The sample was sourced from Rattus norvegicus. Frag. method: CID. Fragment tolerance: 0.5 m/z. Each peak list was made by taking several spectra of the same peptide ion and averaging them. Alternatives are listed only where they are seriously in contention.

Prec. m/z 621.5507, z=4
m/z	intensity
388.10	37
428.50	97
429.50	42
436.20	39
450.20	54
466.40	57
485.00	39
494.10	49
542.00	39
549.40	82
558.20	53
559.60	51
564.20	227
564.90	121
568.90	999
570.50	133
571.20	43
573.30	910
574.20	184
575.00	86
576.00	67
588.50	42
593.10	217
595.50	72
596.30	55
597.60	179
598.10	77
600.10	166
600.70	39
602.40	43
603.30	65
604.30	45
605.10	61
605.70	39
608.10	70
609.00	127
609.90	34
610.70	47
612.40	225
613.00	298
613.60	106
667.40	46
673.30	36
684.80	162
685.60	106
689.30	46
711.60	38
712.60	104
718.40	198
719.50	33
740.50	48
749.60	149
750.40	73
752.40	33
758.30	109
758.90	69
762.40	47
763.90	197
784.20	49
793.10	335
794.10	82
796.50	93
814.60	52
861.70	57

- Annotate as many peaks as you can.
  466.40: y4 | 570.50: y10(2+) | 684.80: y12(2+) +TQ | 749.60: y13(2+) +E | 793.10: y14(2+) +S | 763.90: y20(3+) | 762.40: b7 | 609.00: b11(2+)

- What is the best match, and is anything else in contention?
  PPHSSQQHSETQGPEFSRPPPR
Confidence: very high

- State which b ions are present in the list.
  b7 and b11.

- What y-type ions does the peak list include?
  y4, y10, y12, y13, y14 and y20.

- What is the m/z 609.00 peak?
  Assignment for m/z 609.00: b11(2+), i.e. the first 11 residues (PPHSSQQHSET), charge 2+.